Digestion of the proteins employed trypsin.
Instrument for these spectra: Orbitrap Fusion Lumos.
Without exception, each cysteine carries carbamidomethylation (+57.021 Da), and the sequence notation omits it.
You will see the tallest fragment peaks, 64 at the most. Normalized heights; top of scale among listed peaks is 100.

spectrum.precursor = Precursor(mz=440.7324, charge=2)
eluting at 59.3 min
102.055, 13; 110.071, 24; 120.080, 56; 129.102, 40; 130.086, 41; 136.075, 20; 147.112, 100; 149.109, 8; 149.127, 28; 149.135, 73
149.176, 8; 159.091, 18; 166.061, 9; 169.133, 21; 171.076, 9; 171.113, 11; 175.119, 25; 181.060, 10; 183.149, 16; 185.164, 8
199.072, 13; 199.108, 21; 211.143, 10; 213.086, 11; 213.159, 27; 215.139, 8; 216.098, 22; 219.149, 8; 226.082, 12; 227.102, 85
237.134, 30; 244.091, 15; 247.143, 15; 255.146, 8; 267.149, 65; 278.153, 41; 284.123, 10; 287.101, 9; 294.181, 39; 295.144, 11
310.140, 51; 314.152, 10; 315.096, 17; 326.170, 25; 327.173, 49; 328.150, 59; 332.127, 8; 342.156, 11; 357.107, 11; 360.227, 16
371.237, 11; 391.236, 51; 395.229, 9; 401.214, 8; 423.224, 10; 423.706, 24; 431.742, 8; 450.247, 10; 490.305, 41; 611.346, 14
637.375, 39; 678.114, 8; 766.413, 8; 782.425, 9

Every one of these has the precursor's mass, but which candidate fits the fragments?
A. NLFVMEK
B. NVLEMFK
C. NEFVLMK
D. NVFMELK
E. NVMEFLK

Option C. Matches among the b and y ions: 3 for A, 3 for B, 7 for C, 2 for D and 2 for E.

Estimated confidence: 0.99
Explained peaks: 102.055 imm(E) | 120.080 imm(F) | 129.102 y1-H2O | 130.086 y1-NH3 | 147.112 y1 | 216.098 a2 | 226.082 b2-H2O | 244.091 b2 | 278.153 y2 | 360.227 int FVL | 391.236 y3 | 490.305 y4 | 637.375 y5 | 766.413 y6